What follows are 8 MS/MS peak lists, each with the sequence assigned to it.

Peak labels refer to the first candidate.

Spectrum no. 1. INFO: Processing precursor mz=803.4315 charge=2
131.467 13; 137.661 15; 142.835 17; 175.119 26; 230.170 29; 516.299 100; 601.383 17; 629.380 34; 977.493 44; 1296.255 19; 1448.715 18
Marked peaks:
y(1): 175.119
y(8): 977.493
b(3): 516.299
b(4): 629.380
a(4): 601.383
intact tag: 230.170
Peptide matches:
- [TMT6plex]-TGQLPYSNINNR: high, 85%
Modified residues: a TMT 6/10/11-plex tag on the N-terminus
Organism: Homo sapiens

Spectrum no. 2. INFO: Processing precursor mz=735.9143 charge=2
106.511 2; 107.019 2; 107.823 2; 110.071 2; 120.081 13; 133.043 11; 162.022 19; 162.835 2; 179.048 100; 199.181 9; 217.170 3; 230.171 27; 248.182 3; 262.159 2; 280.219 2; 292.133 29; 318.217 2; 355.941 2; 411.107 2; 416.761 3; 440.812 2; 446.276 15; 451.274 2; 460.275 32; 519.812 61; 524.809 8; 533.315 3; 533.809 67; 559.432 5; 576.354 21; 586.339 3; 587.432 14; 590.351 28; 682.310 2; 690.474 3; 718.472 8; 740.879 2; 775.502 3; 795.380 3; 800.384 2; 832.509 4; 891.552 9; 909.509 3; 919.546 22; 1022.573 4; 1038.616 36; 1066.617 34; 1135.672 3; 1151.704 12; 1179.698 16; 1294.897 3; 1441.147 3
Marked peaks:
y(1): 179.048
y(2): 292.133
b(1): 587.432
b(2): 718.472
b(3): 775.502
b(4): 832.509
b(4)++: 416.761
b(5): 919.546
b(5)++: 460.275
b(6): 1066.617
b(6)++: 533.809
b(7): 1179.698
b(7)++: 590.351
b(5)-H2O++: 451.274
b(6)-H2O++: 524.809
a(1): 559.432
a(2): 690.474
a(5): 891.552
a(6): 1038.616
a(7): 1151.704
F immonium: 120.081
C(cam) immonium: 133.043
intact tag: 230.171
Peptide matches:
- [TMT6plex]-K[TMT6plex]MGGSFLIC[Carbamidomethyl]: very high, 99%
Modified residues: a TMT 6/10/11-plex tag on the N-terminus, a TMT 6/10/11-plex tag on K1 and carbamidomethylation on C9
Organism: Homo sapiens

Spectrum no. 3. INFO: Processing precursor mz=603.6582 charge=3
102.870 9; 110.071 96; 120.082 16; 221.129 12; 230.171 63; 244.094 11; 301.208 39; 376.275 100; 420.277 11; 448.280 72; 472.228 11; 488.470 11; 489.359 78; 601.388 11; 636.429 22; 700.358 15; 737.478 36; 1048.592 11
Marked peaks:
y(1): 376.275
y(2): 489.359
y(3): 636.429
y(4): 737.478
b(1): 301.208
b(2): 448.280
b(4): 700.358
b(6)++: 472.228
a(2): 420.277
int NE: 244.094
H immonium: 110.071
F immonium: 120.082
intact tag: 230.171
Peptide matches:
- [TMT6plex]-AFHDNEETFLK[TMT6plex]: very high, 99%
Modified residues: a TMT 6/10/11-plex tag on the N-terminus and a TMT 6/10/11-plex tag on K11
Organism: Homo sapiens

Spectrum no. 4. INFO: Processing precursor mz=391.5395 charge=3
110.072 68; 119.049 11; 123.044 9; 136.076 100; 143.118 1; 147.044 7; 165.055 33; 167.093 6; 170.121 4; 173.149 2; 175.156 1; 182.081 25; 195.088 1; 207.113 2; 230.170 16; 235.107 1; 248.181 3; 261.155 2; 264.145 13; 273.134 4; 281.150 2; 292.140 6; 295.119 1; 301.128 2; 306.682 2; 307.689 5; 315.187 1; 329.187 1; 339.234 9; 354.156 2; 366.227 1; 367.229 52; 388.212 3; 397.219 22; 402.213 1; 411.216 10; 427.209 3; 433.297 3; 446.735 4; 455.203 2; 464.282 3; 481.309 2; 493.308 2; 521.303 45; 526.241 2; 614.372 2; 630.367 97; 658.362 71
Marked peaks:
y(1): 182.081
y(2): 281.150
b(1): 367.229
b(2): 464.282
b(3): 521.303
b(3)++: 261.155
b(4): 658.362
b(5)++: 411.216
b(6)++: 446.735
b(5)-H2O++: 402.213
a(1): 339.234
a(3): 493.308
a(4): 630.367
int GH-CO: 167.093
int GH: 195.088
int YA-CO: 207.113
int YA: 235.107
int HY-CO: 273.134
int PGH: 292.140
int HY: 301.128
int PGHY: 455.203
int PGHYA: 526.241
H immonium: 110.072
Y immonium: 136.076
intact tag: 230.170
Peptide matches:
- [TMT6plex]-HPGHYAVY: very high, 99%
Modified residues: a TMT 6/10/11-plex tag on the N-terminus
Organism: Homo sapiens

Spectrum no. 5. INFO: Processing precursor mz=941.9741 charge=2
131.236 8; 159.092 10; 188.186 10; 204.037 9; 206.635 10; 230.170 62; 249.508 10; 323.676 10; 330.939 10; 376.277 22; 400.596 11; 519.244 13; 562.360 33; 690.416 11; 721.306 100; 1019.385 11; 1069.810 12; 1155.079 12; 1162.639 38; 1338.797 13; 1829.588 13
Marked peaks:
y(1): 376.277
y(2): 562.360
y(3): 690.416
y(7): 1162.639
b(2): 519.244
b(4): 721.306
W immonium: 159.092
intact tag: 230.170
Peptide matches:
- [TMT6plex]-C[Carbamidomethyl]ESDPEFVQWK[TMT6plex]: very high, 99%
Modified residues: a TMT 6/10/11-plex tag on the N-terminus, carbamidomethylation on C1 and a TMT 6/10/11-plex tag on K11
Organism: Homo sapiens

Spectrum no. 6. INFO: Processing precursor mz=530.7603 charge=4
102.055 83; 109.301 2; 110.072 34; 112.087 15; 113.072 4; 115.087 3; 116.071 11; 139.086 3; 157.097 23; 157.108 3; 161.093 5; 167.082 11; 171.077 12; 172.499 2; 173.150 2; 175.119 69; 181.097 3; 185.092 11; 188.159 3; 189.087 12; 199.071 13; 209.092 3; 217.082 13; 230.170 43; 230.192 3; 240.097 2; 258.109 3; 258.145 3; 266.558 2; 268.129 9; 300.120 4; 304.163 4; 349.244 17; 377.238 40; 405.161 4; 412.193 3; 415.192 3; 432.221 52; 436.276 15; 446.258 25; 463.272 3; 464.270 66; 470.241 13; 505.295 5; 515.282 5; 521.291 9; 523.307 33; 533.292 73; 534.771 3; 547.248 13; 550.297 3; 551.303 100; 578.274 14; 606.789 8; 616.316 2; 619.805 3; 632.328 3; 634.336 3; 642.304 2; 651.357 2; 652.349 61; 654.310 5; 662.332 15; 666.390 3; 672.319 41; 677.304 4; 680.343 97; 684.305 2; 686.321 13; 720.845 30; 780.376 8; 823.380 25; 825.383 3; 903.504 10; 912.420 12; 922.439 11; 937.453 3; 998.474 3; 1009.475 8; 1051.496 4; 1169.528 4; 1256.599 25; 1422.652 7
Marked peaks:
y(1): 175.119
y(2): 304.163
y(3): 432.221
y(4): 547.248
y(7)++: 470.241
y(9)++: 578.274
y(10): 1256.599
y(11)++: 672.319
y(12)++: 720.845
b(1): 377.238
b(2): 464.270
b(3): 551.303
b(4): 680.343
y(1)-H2O: 157.108
y(3)-NH3: 415.192
y(5)-NH3: 686.321
y(6)-NH3: 823.380
y(6)-NH3++: 412.193
y(8)-NH3: 1051.496
b(2)-H2O: 446.258
b(3)-H2O: 533.292
b(4)-H2O: 662.332
a(1): 349.244
a(2): 436.276
a(3): 523.307
a(4): 652.349
int PS-CO: 157.097
int ST-CO: 161.093
int PS-H2O: 167.082
int ST-H2O: 171.077
int PS: 185.092
int ST: 189.087
int SE-H2O: 199.071
int SE: 217.082
int QE-H2O: 240.097
int QE: 258.109
int STSE: 405.161
E immonium: 102.055
H immonium: 110.072
R-NH3 immonium: 112.087
intact tag: 230.170
Peptide matches:
- [TMT6plex]-FSSEPSTSEVHRDQER: very high, 99%
Modified residues: a TMT 6/10/11-plex tag on the N-terminus
Organism: Homo sapiens

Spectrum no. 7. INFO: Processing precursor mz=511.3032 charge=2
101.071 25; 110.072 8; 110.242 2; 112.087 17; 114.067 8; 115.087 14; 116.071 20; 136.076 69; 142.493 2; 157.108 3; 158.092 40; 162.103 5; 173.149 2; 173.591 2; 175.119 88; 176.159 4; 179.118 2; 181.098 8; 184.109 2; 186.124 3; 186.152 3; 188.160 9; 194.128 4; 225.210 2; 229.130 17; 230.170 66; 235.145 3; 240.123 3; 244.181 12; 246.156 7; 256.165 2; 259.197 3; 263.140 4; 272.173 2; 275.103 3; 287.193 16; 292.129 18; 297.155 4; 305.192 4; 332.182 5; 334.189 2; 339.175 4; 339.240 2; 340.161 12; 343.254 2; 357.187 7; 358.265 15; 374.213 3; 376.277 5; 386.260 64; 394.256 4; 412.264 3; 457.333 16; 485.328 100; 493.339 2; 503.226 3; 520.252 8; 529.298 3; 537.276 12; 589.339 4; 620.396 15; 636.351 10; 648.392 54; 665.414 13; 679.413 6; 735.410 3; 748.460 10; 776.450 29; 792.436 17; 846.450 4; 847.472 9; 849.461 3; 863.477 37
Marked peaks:
y(1): 175.119
y(2): 246.156
y(3): 374.213
y(4): 537.276
y(5): 636.351
y(6): 735.410
b(1): 287.193
b(2): 386.260
b(3): 485.328
b(4): 648.392
b(5): 776.450
y(1)-H2O: 157.108
y(1)-NH3: 158.092
y(2)-NH3: 229.130
y(3)-NH3: 357.187
y(4)-NH3: 520.252
a(1): 259.197
a(2): 358.265
a(3): 457.333
a(4): 620.396
a(5): 748.460
int VY-CO: 235.145
int VY: 263.140
int YQ: 292.129
Q immonium: 101.071
R-NH3 immonium: 112.087
Y immonium: 136.076
intact tag: 230.170
Peptide matches:
- [TMT6plex]-GVVYQAR: very high, 99%
Modified residues: a TMT 6/10/11-plex tag on the N-terminus
Organism: Homo sapiens

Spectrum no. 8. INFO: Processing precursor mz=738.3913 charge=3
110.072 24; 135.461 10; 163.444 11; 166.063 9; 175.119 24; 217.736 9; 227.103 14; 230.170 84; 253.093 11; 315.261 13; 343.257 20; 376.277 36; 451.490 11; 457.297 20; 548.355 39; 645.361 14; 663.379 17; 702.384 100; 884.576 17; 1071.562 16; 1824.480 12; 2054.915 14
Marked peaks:
y(1): 175.119
y(4): 548.355
y(5): 663.379
y(9): 1071.562
b(1): 343.257
b(2): 457.297
b(4): 645.361
b(5): 702.384
a(1): 315.261
int PE: 227.103
int HD: 253.093
H immonium: 110.072
intact tag: 230.170
Peptide matches:
- [TMT6plex]-LNMGGPETLGDVHDFLLR: high, 90%
Modified residues: a TMT 6/10/11-plex tag on the N-terminus
Organism: Homo sapiens

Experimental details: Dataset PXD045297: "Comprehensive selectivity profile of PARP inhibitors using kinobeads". Organism of origin: Homo sapiens. Peptides were generated by digestion with trypsin.